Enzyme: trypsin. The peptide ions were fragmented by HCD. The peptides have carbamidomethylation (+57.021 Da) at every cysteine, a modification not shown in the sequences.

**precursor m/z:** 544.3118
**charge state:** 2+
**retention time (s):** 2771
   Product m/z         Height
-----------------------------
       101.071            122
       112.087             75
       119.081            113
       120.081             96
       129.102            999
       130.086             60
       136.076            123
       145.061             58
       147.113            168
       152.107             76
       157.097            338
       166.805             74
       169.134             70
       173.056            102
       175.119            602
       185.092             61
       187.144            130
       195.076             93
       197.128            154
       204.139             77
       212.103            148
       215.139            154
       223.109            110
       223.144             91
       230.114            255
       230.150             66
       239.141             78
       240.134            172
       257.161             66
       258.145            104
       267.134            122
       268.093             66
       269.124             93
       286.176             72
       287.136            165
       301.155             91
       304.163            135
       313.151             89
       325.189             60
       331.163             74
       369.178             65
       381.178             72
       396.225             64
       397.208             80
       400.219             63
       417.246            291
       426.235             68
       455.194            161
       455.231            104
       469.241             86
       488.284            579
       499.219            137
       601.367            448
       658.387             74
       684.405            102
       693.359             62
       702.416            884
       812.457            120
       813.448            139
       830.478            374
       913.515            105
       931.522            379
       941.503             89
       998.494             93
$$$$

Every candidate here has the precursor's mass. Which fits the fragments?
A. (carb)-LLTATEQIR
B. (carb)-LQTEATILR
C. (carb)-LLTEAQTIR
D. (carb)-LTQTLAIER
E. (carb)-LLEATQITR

Select D ((carb)-LTQTLAIER).

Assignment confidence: high
Fragment ions:
101.07: Q immonium
112.09: R-NH3 immonium
129.10: a1
157.10: b1
175.12: y1
187.14: int(TL-CO)
197.13: int(TL-H2O)
212.10: int(TQ-H2O)
215.14: int(TL)
230.11: int(TQ)
230.15: a2
240.13: b2-H2O
258.15: b2
286.18: int(TLA)
287.14: y2-NH3
304.16: y2
313.15: int(TQT-H2O)
331.16: int(TQT)
369.18: b3-NH3
400.22: y3-NH3
417.25: y3
469.24: b4-H2O
488.28: y4
601.37: y5
684.41: y6-H2O
702.42: y6
812.46: y7-H2O
813.45: y7-NH3
830.48: y7
931.52: y8